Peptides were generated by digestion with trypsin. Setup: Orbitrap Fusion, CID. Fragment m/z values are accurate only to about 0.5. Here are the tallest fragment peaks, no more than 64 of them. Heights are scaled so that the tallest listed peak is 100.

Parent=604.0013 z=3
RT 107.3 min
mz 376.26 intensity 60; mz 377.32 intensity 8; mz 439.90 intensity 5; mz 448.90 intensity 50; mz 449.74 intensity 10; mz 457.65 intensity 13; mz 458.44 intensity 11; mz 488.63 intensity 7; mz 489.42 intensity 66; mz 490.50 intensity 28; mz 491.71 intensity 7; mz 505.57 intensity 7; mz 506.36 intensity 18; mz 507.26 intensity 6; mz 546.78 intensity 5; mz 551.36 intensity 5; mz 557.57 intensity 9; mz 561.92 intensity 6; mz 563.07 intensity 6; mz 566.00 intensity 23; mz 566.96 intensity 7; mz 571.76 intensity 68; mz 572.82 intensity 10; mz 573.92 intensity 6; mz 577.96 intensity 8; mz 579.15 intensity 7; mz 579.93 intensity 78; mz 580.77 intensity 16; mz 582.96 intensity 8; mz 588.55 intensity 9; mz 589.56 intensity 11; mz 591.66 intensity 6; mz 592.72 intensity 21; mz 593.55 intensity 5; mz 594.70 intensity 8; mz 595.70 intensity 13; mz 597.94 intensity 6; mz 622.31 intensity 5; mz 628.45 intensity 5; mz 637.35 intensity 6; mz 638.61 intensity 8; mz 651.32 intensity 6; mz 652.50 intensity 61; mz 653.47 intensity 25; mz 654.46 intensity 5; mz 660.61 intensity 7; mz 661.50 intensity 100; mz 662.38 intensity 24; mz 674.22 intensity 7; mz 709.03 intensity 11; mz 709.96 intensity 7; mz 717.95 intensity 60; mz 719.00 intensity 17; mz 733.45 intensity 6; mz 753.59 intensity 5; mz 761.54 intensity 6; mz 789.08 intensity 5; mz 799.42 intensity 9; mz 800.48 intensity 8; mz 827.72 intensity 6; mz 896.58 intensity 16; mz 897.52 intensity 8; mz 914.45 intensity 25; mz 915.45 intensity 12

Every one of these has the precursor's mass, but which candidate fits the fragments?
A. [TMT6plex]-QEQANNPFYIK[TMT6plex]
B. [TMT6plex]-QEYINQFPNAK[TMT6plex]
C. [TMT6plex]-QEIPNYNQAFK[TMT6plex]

Best fit: A

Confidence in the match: 0.99
Labelled peaks: 376.26 [y1], 489.42 [y2], 652.50 [y3], 799.42 [y4], 896.58 [y5], 448.90 [y5²⁺], 914.45 [b6], 579.93 [b8²⁺], 661.50 [b9²⁺], 717.95 [b10²⁺], 709.03 [b10-H2O²⁺], 377.32 [y1+i], 490.50 [y2+i], 653.47 [y3+i], 897.52 [y5+i], 915.45 [b6+i]